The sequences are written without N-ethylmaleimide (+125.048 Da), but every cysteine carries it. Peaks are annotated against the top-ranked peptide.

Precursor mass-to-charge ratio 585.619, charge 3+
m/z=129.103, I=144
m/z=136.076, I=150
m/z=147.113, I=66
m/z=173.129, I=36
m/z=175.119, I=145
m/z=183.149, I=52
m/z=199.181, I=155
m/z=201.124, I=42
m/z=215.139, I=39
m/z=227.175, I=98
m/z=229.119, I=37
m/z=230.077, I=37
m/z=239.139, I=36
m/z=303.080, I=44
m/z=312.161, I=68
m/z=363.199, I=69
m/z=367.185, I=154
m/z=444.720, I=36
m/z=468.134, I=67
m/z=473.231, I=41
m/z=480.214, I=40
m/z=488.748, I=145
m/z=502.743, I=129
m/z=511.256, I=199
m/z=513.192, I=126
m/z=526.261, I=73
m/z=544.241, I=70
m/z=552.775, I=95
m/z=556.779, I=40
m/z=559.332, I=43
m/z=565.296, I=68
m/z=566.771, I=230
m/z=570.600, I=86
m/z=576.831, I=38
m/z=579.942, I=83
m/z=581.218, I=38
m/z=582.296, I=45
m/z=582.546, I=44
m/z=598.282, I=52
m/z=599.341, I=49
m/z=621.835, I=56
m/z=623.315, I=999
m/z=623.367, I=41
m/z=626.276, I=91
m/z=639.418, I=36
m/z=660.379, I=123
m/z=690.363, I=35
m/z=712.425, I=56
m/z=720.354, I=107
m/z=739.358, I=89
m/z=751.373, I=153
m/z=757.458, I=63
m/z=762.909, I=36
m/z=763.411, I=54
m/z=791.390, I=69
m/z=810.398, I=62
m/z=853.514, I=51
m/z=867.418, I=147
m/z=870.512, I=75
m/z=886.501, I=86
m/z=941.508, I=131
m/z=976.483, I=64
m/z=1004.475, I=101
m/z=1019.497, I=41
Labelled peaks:
136.076 imm(Y)
175.119 y1
199.181 internal LL-CO
227.175 internal LL
312.161 y5^2
363.199 y3
367.185 y6-H2O^2
444.720 y7^2
473.231 y8^2
502.743 b8^2
513.192 b3
526.261 y4
556.779 y10-NH3^2
565.296 y10^2
566.771 b9^2
579.942 precursor-NH3^3
598.282 a4
621.835 y11^2
623.315 y5
626.276 b4
690.363 y12^2
739.358 b5
751.373 y6
810.398 b6
867.418 b7
976.483 a8
1004.475 b8
Interpretation: CFHLLAGHQPYSTR
Confidence: near certain
Other possibilities: none
Formula: C79H115N23O21S | Calculated monoisotopic mass: 1753.8359 Da | Share of listed intensity explained: 59% | Cleavages seen: 11 of 13 | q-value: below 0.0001 | Observed mass: 1753.835 Da

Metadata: Species of origin: Drosophila melanogaster. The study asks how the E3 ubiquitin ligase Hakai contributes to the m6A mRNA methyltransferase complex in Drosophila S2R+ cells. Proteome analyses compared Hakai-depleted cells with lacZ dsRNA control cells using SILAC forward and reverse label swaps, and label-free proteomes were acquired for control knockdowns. Sample conditions: strain: S2R+; material: cells; genotype: control knockdown (lacZ dsRNA). Proteins were proteolysed with trypsin. Fragmentation was carried out by HCD, with Q Exactive Plus as the instrument.